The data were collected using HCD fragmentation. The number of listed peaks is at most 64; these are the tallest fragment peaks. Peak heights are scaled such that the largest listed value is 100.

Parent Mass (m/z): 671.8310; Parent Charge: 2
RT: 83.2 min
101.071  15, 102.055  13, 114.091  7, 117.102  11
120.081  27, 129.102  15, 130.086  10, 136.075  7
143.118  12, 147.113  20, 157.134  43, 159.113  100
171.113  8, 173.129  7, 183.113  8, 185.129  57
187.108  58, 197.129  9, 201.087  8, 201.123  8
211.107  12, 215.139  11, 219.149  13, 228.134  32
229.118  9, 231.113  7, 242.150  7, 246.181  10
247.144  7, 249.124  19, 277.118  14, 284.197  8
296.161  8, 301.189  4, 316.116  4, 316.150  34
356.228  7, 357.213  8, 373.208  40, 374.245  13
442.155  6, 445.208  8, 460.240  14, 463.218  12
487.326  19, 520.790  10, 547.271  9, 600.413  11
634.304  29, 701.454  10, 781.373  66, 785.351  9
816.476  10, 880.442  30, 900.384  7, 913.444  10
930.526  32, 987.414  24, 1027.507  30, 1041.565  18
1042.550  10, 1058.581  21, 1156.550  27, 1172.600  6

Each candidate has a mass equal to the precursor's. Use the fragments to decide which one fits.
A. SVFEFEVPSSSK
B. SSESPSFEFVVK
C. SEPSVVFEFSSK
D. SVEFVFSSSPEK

Which one? D, SVEFVFSSSPEK. Matching the b and y ions to the spectrum gives 5 for A, 2 for B, 1 for C and 12 for D.

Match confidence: 99%
Marked peaks:
ion	m/z
Imm-E	102.055
Imm-F	120.081
y1-H2O	129.102
y1-NH3	130.086
y1	147.113
a2	159.113
b2	187.108
int(VE-CO)	201.123
int(VE-H2O)	211.107
int(FV-CO)	219.149
int(VE)	229.118
int(FV)	247.144
int(EF-CO)	249.124
int(EF)	277.118
b3	316.150
y3	373.208
b4-H2O	445.208
y4	460.240
b4	463.218
y5	547.271
y6	634.304
y7	781.373
y8	880.442
y9	1027.507
y10	1156.550